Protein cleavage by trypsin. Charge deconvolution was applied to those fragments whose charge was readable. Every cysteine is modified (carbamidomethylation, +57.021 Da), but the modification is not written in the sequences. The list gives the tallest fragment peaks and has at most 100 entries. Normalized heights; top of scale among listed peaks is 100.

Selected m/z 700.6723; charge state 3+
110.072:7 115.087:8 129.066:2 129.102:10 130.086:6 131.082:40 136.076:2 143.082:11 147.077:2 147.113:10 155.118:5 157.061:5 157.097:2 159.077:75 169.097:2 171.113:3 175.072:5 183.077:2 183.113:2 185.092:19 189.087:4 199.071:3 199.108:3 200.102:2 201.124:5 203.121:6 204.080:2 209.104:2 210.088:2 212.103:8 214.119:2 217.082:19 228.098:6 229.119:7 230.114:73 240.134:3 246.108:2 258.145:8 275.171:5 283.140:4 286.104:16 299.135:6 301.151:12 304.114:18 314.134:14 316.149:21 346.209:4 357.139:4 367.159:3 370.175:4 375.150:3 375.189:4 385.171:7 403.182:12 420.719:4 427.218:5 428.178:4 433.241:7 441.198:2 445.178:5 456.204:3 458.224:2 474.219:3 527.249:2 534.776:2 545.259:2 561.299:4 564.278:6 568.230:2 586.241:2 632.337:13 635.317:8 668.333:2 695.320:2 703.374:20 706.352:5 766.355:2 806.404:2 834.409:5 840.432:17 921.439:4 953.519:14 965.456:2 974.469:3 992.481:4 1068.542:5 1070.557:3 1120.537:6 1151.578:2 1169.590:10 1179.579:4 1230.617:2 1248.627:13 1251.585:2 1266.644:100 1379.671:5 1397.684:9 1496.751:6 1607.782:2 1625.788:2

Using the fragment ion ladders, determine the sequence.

The precursor is at m/z 700.6723, its charge is 3+, and its neutral mass is 2098.995 Da.

Take water plus a proton (19.018) as the start and read the y series from the C-terminus:
y1 147.113: +128.095 = K
y2 275.171: +128.058 = Q
y3 346.209: +71.038 = A
y4 433.241: +87.032 = S
y5 561.299: +128.058 = Q
y6 632.337: +71.038 = A
y7 703.374: +71.037 = A
y8 840.432: +137.058 = H
y9 953.519: +113.087 = L/I
y10 1068.542: +115.023 = D
y11 1169.590: +101.048 = T
y12 1266.644: +97.054 = P
y14 1496.751: +230.107 = a gap that could be E + T, or M + V
y15 1625.788: +129.037 = E
The gap from the last y ion to the whole peptide (MH+) is 474.21, which corresponds to a stretch that the mass alone does not identify

b ions, from the N-terminus, starting at a proton (1.007):
b2 159.077: +158.070 = a gap that could be A + S, or G + T
b3 230.114: +71.037 = A
b4 301.151: +71.037 = A

Across the two ladders, b 301.151 to the complement of y 1625.788: 174.07 = possibly S + S

Sequence with mass gaps: <158.070>AA<174.07>E<230.107>PTDLHAAQSAQK. L stands for leucine or isoleucine, which have the same mass.

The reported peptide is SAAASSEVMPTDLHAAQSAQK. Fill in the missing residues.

SA accounts for the 158.070 gap (calc. 158.069).
SS accounts for the 174.07 gap (calc. 174.064).
VM accounts for the 230.107 gap (calc. 230.109).
Peptide mass: 2098.995 Da (calculated).

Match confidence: very strong, 99%
Fragment matches:
m/z 147.11: y1 +K
m/z 275.17: y2 +Q
m/z 346.21: y3 +A
m/z 433.24: y4 +S
m/z 561.30: y5 +Q
m/z 632.34: y6 +A
m/z 703.37: y7 +A
m/z 840.43: y8 +H
m/z 420.72: y8++
m/z 953.52: y9 +L
m/z 1068.54: y10 +D
m/z 534.78: y10++
m/z 1169.59: y11 +T
m/z 1266.64: y12 +P
m/z 1496.75: y14 +VM
m/z 1625.79: y15 +E
m/z 159.08: b2 +SA
m/z 230.11: b3 +A
m/z 301.15: b4 +A
m/z 129.10: y1-H2O
m/z 130.09: y1-NH3
m/z 258.15: y2-NH3
m/z 1151.58: y11-H2O
m/z 1248.63: y12-H2O
m/z 1607.78: y15-H2O
m/z 212.10: b3-H2O
m/z 283.14: b4-H2O
m/z 370.18: b5-H2O
m/z 586.24: b7-H2O
m/z 131.08: a2
m/z 115.09: int AA-CO
m/z 143.08: int AA
m/z 147.08: int SS-CO
m/z 157.06: int SS-H2O
m/z 171.11: int PT-CO
m/z 175.07: int SS
m/z 189.09: int SE-CO
m/z 199.07: int SE-H2O
m/z 199.11: int PT
m/z 200.10: int AQ
m/z 201.12: int EV-CO
m/z 209.10: int HA
m/z 214.12: int AAA
m/z 217.08: int SE
m/z 228.10: int ASS-H2O
m/z 229.12: int EV
m/z 246.11: int ASS
m/z 286.10: int SSE-H2O
m/z 304.11: int SSE
m/z 314.13: int PTD
m/z 316.15: int SEV
m/z 375.15: int ASSE
m/z 403.18: int SSEV
m/z 427.22: int PTDL
m/z 445.18: int MPTD
m/z 564.28: int PTDLH
m/z 635.32: int PTDLHA
m/z 110.07: Imm-H